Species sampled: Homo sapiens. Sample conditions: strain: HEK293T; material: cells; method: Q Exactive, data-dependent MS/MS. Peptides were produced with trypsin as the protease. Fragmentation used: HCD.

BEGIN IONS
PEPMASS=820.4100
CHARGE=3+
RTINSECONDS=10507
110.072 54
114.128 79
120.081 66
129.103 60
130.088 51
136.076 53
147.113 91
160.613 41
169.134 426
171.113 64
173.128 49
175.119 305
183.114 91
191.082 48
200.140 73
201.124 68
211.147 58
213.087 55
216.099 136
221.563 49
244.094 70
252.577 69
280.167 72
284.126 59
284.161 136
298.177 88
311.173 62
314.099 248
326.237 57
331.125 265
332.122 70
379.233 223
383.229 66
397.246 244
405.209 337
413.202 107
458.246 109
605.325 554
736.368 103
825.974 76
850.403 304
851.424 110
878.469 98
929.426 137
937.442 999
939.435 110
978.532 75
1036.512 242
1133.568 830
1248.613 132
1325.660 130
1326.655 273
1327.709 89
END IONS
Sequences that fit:
1) LPSVPTVDSVSQDPVSNMSITER via the M+1 peak, probable
Modified residues: none; Molecular formula: C103H172N28O39S; Share of listed intensity explained: 69%; Backbone bonds with an ion: 11 of 22; Protein's organism: Homo sapiens
Ions assigned: int(TV-CO) 173.128 | y1+ 175.119 | int(TV-H2O) 183.114 | int(TV) 201.124 | b2+ 211.147 | int(DP) 213.087 | int(SQ) 216.099 | int(QD) 244.094 | b3-H2O+ 280.167 | int(PSV) 284.161 | b3+ 298.177 | int(SQD) 331.125 | b4-H2O+ 379.233 | b4+ 397.246 | y3+ 405.209 | int(PTVD) 413.202 | y5+ 605.325 | y6+ 736.368 | y7+ 850.403 | b9-H2O+ 878.469 | y8+ 937.442 | y9+ 1036.512 | y10+ 1133.568 | b13+ 1325.660 | b13+ isotope 1326.655